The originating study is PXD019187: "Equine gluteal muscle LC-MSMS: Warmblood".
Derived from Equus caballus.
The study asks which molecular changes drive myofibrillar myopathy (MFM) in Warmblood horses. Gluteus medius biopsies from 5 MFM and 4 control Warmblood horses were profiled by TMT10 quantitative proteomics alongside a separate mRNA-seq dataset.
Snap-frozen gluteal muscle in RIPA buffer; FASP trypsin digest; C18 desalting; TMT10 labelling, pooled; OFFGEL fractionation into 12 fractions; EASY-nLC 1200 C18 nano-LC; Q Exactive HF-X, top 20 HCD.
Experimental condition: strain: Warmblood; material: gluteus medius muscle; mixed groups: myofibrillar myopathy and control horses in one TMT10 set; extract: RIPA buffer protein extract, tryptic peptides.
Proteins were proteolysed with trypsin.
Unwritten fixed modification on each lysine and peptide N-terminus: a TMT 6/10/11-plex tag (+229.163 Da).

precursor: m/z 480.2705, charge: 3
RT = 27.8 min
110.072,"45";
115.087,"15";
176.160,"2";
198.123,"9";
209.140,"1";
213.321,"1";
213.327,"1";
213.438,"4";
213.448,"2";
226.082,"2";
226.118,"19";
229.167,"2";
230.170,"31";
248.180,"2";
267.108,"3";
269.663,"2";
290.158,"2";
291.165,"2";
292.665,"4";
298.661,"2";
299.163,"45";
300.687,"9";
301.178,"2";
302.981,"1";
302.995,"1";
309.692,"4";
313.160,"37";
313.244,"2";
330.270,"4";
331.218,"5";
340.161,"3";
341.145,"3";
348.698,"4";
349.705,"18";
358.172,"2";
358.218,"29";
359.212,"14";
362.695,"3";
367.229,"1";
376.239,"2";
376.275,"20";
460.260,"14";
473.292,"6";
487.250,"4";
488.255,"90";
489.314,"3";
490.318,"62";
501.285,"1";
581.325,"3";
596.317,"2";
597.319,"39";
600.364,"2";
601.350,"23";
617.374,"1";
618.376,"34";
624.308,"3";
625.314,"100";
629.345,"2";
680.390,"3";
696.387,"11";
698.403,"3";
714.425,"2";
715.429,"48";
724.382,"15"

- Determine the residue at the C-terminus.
  It is lysine (K).

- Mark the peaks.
  - y1+ +K, 376.275
- y2+ +N, 490.318
- y3+ +Q, 618.376
- y3++, 309.692
- y4+ +P, 715.429
- y4++, 358.218
- b1+ +E, 359.212
- b2+ +E, 488.255
- b3+ +H, 625.314
- b3++, 313.160
- b4+ +V, 724.382
- b4++, 362.695
- y2-NH3+, 473.292
- y3-H2O+, 600.364
- y3-NH3+, 601.350
- y3-NH3++, 301.178
- y4-NH3+, 698.403
- y4-NH3++, 349.705
- a1+, 331.218
- a2+, 460.260
- a3+, 597.319
- a4+, 696.387
- int. PQ-CO, 198.123
- int. PQ, 226.118
- int. EH, 267.108
- int. PQN, 340.161
- imm(H), 110.072
- tag ion, 230.170

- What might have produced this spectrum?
  EEHVPQNK
Certainty: near certain, 99%

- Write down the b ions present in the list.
  b1, b2, b3 and b4.

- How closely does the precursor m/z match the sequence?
  theoretical_mz=480.2733; error=-5.9 ppm.

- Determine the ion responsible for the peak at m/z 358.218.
  mz=358.218; ion=y4++; description=the last 4 residues (PQNK), charge 2+